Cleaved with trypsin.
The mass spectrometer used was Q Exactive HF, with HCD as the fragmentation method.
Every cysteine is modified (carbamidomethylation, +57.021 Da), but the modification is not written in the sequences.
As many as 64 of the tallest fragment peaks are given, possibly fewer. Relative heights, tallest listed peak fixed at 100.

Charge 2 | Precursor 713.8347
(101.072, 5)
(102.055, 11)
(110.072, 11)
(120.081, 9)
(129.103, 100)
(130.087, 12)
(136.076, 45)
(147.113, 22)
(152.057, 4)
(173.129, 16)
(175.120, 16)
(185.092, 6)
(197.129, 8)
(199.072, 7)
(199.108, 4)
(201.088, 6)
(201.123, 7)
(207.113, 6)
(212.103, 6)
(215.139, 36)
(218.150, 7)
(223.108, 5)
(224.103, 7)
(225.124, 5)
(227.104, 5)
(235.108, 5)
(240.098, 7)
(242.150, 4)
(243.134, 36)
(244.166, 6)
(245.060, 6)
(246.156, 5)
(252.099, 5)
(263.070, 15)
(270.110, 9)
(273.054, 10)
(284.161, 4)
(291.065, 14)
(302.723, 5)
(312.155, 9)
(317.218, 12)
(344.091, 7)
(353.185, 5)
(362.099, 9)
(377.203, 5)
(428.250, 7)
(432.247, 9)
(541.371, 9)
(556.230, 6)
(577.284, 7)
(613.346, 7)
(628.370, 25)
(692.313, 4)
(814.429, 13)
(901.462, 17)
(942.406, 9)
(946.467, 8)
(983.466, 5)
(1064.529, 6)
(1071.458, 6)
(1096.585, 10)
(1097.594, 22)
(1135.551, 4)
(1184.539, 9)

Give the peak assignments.
102.06 immonium E
129.10 y1-H2O+
130.09 y1-NH3+
136.08 immonium Y
147.11 y1+
215.14 a2+
225.12 b2-H2O+
243.13 b2+
377.20 y3+
577.28 y5+
692.31 y6+
942.41 y8+
1071.46 y9+
1184.54 y10+

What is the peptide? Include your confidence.
LELESYDAETEK
Chance of being right: 99%

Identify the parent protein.
Ribosomal RNA-processing protein 42 (exos-7, G5EDS8, Caenorhabditis elegans), residues 64 to 75.

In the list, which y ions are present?
y1, y3, y5, y6, y8, y9 and y10.

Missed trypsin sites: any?
None present.